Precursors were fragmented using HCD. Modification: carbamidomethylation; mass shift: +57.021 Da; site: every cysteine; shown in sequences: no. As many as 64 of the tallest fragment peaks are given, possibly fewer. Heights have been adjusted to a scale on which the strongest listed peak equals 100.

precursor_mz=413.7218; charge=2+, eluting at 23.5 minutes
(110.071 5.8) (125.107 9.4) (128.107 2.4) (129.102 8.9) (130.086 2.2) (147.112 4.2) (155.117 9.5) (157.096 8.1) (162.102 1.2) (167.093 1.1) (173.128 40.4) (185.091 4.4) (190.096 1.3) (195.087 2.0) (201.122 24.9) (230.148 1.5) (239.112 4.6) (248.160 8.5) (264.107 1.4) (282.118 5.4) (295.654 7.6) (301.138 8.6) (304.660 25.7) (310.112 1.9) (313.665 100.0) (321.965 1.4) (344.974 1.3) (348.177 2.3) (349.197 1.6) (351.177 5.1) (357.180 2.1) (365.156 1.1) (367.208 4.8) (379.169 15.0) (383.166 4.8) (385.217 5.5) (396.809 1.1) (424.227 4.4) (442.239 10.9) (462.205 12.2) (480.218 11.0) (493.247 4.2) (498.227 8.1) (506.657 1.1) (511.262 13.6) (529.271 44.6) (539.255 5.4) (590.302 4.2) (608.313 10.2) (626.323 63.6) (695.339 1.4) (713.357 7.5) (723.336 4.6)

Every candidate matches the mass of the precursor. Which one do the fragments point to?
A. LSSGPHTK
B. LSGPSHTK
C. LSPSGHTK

C, LSPSGHTK.

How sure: 99%
Ions assigned: 110.071 imm H | 129.102 y(1)-H2O | 130.086 y(1)-NH3 | 147.112 y(1) | 157.096 SP-CO internal | 167.093 GH-CO internal | 173.128 a(2) | 185.091 SP internal | 195.087 GH internal | 201.122 b(2) | 230.148 y(2)-H2O | 239.112 HT internal | 248.160 y(2) | 264.107 SGH-H2O internal | 282.118 SGH internal | 304.660 y(6)-H2O(2+) | 313.665 y(6)(2+) | 348.177 y(7)-H2O(2+) | 357.180 y(7)(2+) | 367.208 y(3)-H2O | 379.169 PSGH internal | 383.166 SGHT internal | 385.217 y(3) | 424.227 y(4)-H2O | 442.239 y(4) | 480.218 PSGHT internal | 511.262 y(5)-H2O | 529.271 y(5) | 608.313 y(6)-H2O | 626.323 y(6) | 695.339 y(7)-H2O | 713.357 y(7)